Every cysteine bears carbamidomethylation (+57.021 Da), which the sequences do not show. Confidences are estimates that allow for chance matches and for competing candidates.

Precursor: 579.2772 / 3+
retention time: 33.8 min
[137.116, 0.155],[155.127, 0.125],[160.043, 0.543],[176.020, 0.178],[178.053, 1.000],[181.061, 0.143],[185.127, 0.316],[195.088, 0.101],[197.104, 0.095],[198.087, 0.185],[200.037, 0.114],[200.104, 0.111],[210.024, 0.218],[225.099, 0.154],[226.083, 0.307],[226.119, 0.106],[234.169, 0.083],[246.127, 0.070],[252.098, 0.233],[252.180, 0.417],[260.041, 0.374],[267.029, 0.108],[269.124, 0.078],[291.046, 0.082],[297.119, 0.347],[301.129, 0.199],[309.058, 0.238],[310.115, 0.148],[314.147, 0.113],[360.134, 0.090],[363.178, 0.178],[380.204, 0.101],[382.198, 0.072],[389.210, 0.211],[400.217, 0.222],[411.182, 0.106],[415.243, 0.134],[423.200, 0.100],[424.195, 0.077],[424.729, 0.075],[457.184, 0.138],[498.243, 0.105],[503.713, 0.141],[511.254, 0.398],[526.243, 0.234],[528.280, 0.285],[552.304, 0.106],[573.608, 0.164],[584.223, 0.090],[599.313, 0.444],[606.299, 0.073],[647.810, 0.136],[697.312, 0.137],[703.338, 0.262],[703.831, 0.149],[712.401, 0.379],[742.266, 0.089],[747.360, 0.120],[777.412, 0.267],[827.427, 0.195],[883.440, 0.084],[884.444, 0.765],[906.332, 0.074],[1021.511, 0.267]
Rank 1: QNAQCLHGDIAQSQR[Label:13C(6)15N(4)] (high, 99%)
Modifications: a heavy SILAC label on R15 | Molecular formula: C62[13C]6H112N22[15N]4O25S | Bonds covered: 11 of 14 | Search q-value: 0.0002 | Source protein: ATP-dependent RNA helicase DDX50 (DDX50, Q9BQ39) | Organism: Homo sapiens | Order not shown by the fragments: Q1-N2, C5-L6, S13-Q14
Marked peaks: y_1 (185.127); int(HG) (195.088); int(AQ) (200.104); b_2-H2O (225.099); b_2-NH3 (226.083); b_3-NH3 (297.119); int(HGD) (310.115); b_3 (314.147); int(AQC) (360.134); y_3 (400.217); int(CLH) (411.182); int(LHGD) (423.200); b_4-H2O (424.195); b_9-H2O^2 (503.713); y_9^2 (511.254); y_4 (528.280); precursor-NH3^3 (573.608); b_5-H2O (584.223); y_5 (599.313); y_11^2 (647.810); b_6-H2O (697.312); y_12-NH3^2 (703.338); y_6 (712.401); y_13^2 (747.360); y_7 (827.427); y_8 (884.444); y_9 (1021.511)

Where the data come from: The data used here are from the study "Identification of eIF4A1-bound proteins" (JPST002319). Source species: Homo sapiens. Sample conditions: strain: HEK293; material: cells; extract: streptavidin pulldown; silac mix: light naive cells vs heavy SBP-tagged eIF4A1-expressing cells. Protease: trypsin. Note that the instrument was Q Exactive.